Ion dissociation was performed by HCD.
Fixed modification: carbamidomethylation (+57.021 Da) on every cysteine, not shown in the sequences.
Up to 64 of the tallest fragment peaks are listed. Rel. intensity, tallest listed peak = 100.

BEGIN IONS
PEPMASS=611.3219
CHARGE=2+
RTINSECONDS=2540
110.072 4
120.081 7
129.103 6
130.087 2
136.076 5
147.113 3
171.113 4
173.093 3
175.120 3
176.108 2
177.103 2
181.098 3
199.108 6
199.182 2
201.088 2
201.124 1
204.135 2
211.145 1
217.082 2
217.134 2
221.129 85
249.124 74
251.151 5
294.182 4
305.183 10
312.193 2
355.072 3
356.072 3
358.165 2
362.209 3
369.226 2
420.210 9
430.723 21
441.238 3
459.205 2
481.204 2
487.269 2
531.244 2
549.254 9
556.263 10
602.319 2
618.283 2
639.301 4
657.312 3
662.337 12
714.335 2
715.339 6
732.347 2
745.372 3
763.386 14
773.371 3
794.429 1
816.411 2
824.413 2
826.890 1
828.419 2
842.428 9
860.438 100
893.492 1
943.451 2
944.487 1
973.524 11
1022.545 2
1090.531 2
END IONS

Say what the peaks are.
147.113 y1 +K, 204.135 y2 +G, 305.183 y3 +T, 420.210 y4 +D, 549.254 y5 +E, 662.337 y6 +I, 763.386 y7 +T, 860.438 y8 +P, 430.723 y8²⁺, 973.524 y9 +I, 487.269 y9²⁺, 249.124 b2 +TF, 362.209 b3 +I, 129.103 y1-H2O, 130.087 y1-NH3, 531.244 y5-H2O, 745.372 y7-H2O, 842.428 y8-H2O, 221.129 a2, 602.319 parent-H2O²⁺, 171.113 internal PT-CO, 181.098 internal PT-H2O, 199.108 internal PT, 211.145 internal IP, 217.082 internal DT, 294.182 internal IPT-H2O, 312.193 internal IPT, 358.165 internal IED, 441.238 internal PTIE, 556.263 internal PTIED, 657.312 internal PTIEDT, 120.081 immonium F

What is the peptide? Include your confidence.
TFIPTIEDTGK
Match confidence: 0.99
Alternatives: none found

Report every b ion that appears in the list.
b2 and b3.

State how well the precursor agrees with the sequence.
A theoretical m/z of 611.3217 puts the error at +0.3 ppm.

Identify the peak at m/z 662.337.
The signal at m/z 662.337 corresponds to y6, namely the last 6 residues (IEDTGK), charge 1+.

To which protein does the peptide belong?
Vascular cell adhesion protein 1 (VCAM1, P19320), residues 469 to 479.